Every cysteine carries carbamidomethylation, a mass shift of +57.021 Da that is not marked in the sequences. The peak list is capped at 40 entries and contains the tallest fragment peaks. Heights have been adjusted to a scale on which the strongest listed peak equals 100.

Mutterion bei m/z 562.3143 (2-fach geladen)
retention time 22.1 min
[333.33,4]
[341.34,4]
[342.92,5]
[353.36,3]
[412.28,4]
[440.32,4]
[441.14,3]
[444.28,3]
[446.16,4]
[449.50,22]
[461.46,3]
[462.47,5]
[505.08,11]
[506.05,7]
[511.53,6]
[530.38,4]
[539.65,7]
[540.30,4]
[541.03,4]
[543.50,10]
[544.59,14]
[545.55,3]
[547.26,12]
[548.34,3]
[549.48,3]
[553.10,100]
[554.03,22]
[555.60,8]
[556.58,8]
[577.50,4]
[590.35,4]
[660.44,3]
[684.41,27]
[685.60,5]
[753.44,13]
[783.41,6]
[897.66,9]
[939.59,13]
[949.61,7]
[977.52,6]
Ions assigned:
ion	m/z
y5	547.26
y6	684.41
y7	783.41
y8	897.66
y8(2+)	449.50
b3	341.34
b4	440.32
b5	577.50
b9	949.61
y5-NH3	530.38
a4	412.28
precursor-H2O(2+)	553.10
y5+i	548.34
y6+i	685.60
Possible identities:
  LLNVHSVADR [99%]
Modifications: none
Calculated monoisotopic mass: 1122.6146 Da
Precursor error: -0.5 ppm
Bonds covered: 5 of 9
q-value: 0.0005

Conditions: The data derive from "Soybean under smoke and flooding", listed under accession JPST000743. The sample: organism: Glycine max. The peptides result from digestion with trypsin. Acquisition instrument: LTQ Orbitrap. Fragments were measured at unit resolution, so match them within 0.5 m/z.